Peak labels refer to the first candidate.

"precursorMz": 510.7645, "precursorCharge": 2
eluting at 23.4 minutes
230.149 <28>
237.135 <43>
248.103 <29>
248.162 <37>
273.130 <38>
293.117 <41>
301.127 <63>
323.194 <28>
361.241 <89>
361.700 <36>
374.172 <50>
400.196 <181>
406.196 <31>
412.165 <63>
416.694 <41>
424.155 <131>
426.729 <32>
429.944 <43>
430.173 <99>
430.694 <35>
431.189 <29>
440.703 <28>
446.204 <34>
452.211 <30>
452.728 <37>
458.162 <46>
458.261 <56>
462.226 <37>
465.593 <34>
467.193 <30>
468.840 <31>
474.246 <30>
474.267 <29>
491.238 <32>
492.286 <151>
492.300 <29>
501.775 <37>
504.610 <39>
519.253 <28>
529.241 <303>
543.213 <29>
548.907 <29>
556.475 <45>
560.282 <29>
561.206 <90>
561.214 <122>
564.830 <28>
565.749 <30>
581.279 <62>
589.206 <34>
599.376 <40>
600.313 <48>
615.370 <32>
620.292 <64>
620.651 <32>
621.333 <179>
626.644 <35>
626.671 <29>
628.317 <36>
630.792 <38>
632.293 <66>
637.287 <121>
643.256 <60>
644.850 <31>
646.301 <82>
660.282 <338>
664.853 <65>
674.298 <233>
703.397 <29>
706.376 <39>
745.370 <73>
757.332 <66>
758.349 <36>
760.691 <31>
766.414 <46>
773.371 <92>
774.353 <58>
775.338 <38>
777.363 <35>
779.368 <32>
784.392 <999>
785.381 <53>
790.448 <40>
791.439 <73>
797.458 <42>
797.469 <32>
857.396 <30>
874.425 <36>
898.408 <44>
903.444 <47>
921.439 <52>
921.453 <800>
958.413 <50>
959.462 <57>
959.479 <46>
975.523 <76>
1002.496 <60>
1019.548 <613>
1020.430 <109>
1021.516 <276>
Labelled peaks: {"248.162": "y2", "361.241": "y3", "492.286": "y4", "621.333": "y5", "784.392": "y6", "921.453": "y7", "237.135": "b2", "400.196": "b3", "529.241": "b4", "660.282": "b5", "773.371": "b6", "874.425": "b7", "230.149": "y2-18", "474.267": "y4-18", "903.444": "y7-18", "745.370": "a6", "301.127": "int. HY", "412.165": "int. HYE-18", "424.155": "int. YEM", "430.173": "int. HYE", "561.214": "int. HYEM"}
Peptide: VHYEMITK
ID confidence: confident, 99%
Error: +3.4 ppm
Explained intensity: 47%
Cleavages seen: 7 of 7
From protein: Thioredoxin reductase (trxB, A0A3M7TGU9)
Residues: 79-86
Residues the ladder does not order: none

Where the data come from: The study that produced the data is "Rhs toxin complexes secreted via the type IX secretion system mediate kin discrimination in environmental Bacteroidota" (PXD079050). Material from Chryseobacterium nematophagum was analysed. The peptides come from proteins digested with trypsin. Instrument = timsTOF HT.